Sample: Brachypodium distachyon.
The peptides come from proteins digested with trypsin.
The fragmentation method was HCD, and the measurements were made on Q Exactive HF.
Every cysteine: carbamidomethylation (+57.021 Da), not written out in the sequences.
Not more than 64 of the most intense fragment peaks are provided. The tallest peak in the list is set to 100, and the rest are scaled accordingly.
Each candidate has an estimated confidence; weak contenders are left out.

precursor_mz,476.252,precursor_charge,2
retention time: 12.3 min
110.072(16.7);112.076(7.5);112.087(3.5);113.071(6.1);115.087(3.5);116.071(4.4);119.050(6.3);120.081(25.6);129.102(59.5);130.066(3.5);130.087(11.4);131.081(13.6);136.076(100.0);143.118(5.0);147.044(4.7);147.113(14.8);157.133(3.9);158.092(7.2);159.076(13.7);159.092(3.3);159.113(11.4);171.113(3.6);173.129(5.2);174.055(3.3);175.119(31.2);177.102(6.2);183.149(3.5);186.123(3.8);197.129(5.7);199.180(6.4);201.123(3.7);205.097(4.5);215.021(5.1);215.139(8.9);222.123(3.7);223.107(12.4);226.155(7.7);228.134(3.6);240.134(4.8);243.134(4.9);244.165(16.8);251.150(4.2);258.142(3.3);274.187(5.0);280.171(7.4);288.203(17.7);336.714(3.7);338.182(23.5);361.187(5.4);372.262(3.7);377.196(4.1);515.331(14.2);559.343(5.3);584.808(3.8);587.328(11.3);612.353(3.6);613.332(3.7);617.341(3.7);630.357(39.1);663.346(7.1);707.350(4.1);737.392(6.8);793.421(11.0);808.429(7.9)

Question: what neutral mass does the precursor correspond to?
Take the m/z, subtract 1.00728, multiply what remains by 2, and you get 950.489 Da.

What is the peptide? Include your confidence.
  ASYN(deam)GGLLR (very high)

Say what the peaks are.
- y1, 175.119
- y2, 288.203
- y5, 515.331
- y6, 630.357
- y7, 793.421
- b2, 159.076
- y1-17, 158.092
- y6-17, 613.332
- a2, 131.081
- GGL internal, 228.134
- imm. R-17, 112.087
- imm. Y, 136.076

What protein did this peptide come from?
NAD(P)H dehydrogenase (quinone) (LOC100840711, I1HVA9), residues 22 to 30.

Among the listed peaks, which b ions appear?
b2.

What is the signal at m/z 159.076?
The m/z 159.076 peak is b2, meaning the first 2 residues (AS), charge 1+.

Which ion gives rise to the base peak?
m/z 136.076 is due to imm. Y, that is, the immonium ion of tyrosine.